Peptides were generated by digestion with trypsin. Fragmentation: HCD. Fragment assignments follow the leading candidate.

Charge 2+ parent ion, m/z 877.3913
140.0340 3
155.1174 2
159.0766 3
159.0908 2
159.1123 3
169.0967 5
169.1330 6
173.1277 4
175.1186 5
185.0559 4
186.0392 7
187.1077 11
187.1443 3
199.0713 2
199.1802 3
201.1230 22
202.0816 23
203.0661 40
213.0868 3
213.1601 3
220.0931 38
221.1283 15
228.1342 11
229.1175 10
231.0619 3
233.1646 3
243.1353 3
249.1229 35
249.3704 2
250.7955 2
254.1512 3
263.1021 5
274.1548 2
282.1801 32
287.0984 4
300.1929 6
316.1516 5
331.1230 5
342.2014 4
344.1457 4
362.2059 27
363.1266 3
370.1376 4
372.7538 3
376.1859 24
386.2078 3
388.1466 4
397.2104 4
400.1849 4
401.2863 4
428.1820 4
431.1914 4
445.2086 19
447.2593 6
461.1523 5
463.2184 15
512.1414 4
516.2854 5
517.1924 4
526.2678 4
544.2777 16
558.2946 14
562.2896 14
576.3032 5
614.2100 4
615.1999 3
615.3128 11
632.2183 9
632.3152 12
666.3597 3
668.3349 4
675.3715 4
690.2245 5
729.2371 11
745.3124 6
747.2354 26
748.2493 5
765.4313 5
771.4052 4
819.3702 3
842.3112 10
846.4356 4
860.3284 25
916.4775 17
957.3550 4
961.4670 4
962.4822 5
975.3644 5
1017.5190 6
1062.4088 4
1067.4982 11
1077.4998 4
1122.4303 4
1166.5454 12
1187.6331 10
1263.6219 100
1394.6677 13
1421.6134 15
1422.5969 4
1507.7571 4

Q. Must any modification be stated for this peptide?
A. No, none to report.

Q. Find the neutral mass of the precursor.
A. Subtract 1.00728 from the m/z and multiply the result by 2: 1752.768 Da.

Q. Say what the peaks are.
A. 220.0931 [y2 +NS]; 187.1077 [b2 +VS]; 300.1929 [b3 +I]; 447.2593 [b4 +F]; 562.2896 [b5 +D]; 675.3715 [b6 +L]; 846.4356 [b9 +GGG]; 961.4670 [b10 +D]; 1421.6134 [b14]; 202.0816 [y2-H2O]; 203.0661 [y2-NH3]; 316.1516 [y3-NH3]; 169.0967 [b2-H2O]; 282.1801 [b3-H2O]; 544.2777 [b5-H2O]; 771.4052 [b8-H2O]; 159.1123 [a2]; 228.1342 [int. LGG]; 287.0984 [int. GGGD]; 331.1230 [int. GGDT]; 344.1457 [int. DDL]; 376.1859 [int. IFD]; 461.1523 [int. DTED]; 463.2184 [int. SIFD]

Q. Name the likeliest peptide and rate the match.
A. VSIFDLGGGDTEDDLNS 0.99

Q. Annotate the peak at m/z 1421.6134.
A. What appears at m/z 1421.6134 is b14, namely the first 14 residues (VSIFDLGGGDTEDD), charge 1+.

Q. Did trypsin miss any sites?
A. None.

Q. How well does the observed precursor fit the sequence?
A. Expected m/z 877.3918; deviation -0.5 ppm.

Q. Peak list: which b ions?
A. b2, b3, b4, b5, b6, b9, b10 and b14.